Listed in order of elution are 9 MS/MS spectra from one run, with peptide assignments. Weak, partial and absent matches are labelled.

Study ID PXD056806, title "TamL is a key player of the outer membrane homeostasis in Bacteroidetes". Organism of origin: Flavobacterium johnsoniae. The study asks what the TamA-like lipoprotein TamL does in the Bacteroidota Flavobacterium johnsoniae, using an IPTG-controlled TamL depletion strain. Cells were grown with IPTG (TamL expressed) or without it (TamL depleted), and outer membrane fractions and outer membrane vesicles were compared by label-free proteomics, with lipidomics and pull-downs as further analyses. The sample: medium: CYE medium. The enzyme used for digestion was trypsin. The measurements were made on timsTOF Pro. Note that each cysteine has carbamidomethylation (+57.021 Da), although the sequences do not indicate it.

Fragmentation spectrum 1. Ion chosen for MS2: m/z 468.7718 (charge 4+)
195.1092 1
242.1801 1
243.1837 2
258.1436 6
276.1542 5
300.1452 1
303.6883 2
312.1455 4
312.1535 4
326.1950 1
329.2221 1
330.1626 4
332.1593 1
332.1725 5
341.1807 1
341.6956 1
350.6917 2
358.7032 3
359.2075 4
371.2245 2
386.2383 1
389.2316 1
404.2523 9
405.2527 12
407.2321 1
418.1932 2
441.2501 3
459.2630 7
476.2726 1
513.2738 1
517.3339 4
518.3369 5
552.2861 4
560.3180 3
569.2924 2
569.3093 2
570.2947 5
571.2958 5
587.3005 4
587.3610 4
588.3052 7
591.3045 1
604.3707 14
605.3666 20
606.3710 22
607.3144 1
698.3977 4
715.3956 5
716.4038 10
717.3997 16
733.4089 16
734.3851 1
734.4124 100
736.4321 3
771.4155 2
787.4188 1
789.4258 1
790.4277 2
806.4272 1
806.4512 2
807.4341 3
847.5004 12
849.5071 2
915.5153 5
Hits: unknown

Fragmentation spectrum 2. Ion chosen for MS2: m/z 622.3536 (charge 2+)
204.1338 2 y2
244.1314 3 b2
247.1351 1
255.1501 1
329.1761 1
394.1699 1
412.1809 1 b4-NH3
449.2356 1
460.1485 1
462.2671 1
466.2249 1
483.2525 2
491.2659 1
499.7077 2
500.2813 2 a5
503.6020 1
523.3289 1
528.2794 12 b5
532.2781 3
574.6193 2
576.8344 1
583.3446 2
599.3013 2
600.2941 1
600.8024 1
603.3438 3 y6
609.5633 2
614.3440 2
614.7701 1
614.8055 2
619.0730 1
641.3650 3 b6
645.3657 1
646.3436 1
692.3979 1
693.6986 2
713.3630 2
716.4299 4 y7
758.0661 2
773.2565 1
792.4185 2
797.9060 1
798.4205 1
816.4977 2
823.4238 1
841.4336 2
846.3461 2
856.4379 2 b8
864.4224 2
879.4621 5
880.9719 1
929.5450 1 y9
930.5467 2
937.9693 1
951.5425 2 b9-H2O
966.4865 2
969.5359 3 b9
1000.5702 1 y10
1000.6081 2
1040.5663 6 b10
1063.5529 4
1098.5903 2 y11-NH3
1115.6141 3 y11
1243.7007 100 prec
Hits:
#1 KDANVINTIAGK | 0.99
PTMs: none
Molecular formula: C53H94N16O18

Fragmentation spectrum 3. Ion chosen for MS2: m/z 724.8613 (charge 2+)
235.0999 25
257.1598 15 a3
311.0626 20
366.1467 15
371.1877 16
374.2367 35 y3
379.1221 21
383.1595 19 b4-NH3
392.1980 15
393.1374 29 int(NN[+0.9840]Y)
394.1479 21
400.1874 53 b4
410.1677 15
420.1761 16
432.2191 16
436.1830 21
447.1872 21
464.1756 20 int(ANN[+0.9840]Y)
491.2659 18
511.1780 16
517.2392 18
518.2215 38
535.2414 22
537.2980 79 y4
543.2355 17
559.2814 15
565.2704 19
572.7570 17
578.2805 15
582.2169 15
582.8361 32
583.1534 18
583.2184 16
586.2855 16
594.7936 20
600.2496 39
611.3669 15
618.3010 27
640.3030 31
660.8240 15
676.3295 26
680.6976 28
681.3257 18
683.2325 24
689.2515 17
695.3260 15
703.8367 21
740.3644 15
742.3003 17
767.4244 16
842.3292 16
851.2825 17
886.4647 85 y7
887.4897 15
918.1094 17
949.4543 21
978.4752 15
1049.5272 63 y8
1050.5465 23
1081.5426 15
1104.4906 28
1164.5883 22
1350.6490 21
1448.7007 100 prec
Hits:
#1 VANN[+0.9840]YYSVYVQK | 0.35
#2 VAN[+0.9840]NYYSVYVQK | 0.10
Too few site-determining ions to place the modification firmly.

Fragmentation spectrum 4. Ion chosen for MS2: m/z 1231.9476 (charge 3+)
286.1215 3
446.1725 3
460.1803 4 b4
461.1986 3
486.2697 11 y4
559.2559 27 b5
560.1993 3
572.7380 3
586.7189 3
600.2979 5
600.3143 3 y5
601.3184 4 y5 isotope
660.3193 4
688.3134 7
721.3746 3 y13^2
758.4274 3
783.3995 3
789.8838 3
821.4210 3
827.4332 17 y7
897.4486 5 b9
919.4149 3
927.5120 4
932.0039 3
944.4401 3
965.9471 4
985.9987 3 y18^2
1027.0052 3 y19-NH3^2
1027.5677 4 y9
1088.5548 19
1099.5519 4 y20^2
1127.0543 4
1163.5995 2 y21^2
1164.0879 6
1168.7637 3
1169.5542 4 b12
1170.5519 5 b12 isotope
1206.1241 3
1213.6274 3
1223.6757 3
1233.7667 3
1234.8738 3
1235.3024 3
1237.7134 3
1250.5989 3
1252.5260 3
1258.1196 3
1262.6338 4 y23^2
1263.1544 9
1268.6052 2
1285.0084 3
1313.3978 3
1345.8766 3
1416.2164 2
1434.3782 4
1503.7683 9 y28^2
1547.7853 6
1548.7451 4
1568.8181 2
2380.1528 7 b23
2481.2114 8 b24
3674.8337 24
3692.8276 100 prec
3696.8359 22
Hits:
#1 CDIAVGAPLNSAPTQQVQTTQAQTGQTVQVNPNQK with an M+1 precursor | 0.80

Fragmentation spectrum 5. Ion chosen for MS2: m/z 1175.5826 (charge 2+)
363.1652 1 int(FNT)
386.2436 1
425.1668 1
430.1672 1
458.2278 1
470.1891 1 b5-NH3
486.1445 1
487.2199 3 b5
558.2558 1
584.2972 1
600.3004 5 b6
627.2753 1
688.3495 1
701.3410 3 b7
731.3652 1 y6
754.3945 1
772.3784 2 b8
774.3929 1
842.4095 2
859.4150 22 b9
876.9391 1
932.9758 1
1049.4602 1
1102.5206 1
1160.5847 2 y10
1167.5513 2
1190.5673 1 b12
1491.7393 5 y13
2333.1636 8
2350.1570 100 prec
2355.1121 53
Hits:
#1 NSDGIITASPSFNTTLNDQVQK | 0.90
PTMs: none
Molecular formula: C99H160N28O38
Taxon: Flavobacterium johnsoniae

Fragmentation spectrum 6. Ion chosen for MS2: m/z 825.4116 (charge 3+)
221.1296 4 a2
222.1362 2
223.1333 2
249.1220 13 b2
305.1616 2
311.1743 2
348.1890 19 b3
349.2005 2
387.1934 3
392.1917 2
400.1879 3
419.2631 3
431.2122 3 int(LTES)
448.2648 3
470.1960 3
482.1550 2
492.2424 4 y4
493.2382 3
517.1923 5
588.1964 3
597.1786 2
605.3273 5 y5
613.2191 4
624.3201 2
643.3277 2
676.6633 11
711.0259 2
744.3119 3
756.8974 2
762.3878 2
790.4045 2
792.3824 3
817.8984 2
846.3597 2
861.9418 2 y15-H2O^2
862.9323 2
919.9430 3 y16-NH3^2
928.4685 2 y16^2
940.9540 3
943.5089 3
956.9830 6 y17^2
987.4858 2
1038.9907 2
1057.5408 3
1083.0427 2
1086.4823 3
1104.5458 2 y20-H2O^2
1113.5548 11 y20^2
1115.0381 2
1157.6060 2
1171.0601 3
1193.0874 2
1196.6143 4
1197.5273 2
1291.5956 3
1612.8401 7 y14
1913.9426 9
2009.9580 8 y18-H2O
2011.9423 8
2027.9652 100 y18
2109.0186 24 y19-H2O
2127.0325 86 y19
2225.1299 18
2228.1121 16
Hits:
#1 TFVVN[+0.9840]GDQTNLEVNSIHLTESR | 0.75
#2 TFVVNGDQTNLEVN[+0.9840]SIHLTESR | 0.10
Too few site-determining ions to place the modification firmly.
Taxon: Flavobacterium johnsoniae

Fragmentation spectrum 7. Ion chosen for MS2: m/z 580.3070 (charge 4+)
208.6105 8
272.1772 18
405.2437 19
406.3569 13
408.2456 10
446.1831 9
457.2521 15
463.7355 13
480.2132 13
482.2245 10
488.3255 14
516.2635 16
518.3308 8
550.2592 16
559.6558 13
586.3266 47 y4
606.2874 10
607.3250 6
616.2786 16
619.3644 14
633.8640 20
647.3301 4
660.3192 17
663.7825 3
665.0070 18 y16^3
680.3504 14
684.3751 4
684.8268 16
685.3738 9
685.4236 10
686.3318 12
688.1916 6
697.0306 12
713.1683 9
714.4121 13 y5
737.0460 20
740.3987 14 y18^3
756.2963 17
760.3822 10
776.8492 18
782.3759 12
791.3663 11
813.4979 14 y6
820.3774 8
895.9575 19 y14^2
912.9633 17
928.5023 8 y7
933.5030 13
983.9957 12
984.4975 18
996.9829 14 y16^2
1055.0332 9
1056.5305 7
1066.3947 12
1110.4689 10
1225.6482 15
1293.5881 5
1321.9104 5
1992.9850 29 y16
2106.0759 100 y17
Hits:
#1 VLLN[+0.9840]SSIEKEFEDVKYIYK | 0.60

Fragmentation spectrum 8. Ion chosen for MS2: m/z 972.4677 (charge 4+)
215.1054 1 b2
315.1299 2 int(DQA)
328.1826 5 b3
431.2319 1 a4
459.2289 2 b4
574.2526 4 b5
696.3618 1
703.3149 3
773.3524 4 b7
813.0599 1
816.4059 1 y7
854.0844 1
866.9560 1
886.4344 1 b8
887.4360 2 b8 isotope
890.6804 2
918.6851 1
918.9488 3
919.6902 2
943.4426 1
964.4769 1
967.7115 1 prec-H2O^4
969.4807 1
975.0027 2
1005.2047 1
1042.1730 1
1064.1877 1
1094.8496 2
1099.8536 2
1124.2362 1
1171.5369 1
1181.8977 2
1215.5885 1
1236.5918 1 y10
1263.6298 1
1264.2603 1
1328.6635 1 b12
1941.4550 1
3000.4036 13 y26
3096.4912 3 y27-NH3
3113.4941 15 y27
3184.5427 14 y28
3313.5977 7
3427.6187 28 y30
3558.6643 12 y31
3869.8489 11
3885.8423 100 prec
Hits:
#1 VDIMDQAINTNIIVDHVSGSFEHNYAWDNTEPLK with an M+1 precursor | 0.85
PTMs: none
Molecular formula: C171H257N45O57S
Taxon: Flavobacterium johnsoniae

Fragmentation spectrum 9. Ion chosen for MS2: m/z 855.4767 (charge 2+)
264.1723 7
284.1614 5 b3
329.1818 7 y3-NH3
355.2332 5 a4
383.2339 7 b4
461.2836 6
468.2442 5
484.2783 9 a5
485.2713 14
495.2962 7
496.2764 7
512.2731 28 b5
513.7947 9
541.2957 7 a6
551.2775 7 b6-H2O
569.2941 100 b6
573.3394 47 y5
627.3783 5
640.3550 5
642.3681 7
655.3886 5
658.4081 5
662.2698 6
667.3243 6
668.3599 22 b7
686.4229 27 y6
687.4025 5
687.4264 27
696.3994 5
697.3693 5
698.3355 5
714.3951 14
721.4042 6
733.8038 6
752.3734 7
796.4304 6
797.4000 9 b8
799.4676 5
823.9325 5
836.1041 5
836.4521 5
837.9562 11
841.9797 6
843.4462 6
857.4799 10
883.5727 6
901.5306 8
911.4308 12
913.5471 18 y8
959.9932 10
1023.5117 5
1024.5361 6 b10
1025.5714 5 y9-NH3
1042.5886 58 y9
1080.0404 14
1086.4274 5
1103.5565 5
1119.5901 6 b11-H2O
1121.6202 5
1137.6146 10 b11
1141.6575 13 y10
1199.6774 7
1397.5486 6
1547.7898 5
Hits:
#1 T[-18.0106]SLVEGVENILNLQAK | 0.45
#2 TS[-18.0106]LVEGVENILNLQAK | 0.30
#3 TSLVE[-18.0106]GVENILNLQAK | 0.10
Too few site-determining ions to place the modification firmly.
Taxon: Flavobacterium johnsoniae